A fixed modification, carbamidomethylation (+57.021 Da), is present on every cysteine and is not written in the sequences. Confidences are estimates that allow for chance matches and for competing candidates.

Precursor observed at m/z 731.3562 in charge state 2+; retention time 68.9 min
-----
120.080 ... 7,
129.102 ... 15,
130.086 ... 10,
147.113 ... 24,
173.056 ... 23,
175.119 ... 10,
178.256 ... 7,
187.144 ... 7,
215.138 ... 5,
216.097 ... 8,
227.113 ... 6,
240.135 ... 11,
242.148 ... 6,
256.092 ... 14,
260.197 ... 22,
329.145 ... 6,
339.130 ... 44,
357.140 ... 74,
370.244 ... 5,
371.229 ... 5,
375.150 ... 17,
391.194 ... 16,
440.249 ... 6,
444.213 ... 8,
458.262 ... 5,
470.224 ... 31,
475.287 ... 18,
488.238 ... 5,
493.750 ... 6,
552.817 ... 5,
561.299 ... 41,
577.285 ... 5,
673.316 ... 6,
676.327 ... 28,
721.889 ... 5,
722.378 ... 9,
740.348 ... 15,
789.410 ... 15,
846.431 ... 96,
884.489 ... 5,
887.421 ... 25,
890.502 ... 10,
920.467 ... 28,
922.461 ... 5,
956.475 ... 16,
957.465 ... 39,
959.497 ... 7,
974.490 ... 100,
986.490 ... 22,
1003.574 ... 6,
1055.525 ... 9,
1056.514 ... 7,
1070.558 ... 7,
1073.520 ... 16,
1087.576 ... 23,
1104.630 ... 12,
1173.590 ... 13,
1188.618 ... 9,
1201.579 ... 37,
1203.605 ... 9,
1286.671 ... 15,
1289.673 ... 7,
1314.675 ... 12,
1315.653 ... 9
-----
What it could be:
1. (carb)-ETTIQGLDGLSER 0.90
Formula: C59H100N18O25
Calculated monoisotopic mass: 1460.7107 Da
Error: -8.8 ppm
Order not shown by the fragments: G9-L10, S11-E12
Peak identities: 173.056 = b1 | 175.119 = y1 | 187.144 = internal TI-CO | 215.138 = internal TI | 242.148 = internal IQ | 256.092 = b2-H2O | 357.140 = b3-H2O | 375.150 = b3 | 391.194 = y3 | 470.224 = b4-H2O | 488.238 = b4 | 561.299 = y5 | 673.316 = b6 | 676.327 = y6 | 789.410 = y7 | 846.431 = y8 | 956.475 = y9-H2O | 957.465 = y9-NH3 | 974.490 = y9 | 1087.576 = y10 | 1188.618 = y11 | 1289.673 = y12

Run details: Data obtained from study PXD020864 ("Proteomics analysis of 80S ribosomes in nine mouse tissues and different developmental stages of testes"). The biological source of the sample is Mus musculus. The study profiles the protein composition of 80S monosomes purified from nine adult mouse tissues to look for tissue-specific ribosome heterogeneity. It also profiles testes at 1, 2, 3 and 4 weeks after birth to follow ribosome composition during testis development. The sample: material: kidney; time: adult; extract: 80S ribosome (monosome) proteins. The peptides come from proteins digested with trypsin. Instrument: Orbitrap Fusion Lumos, HCD.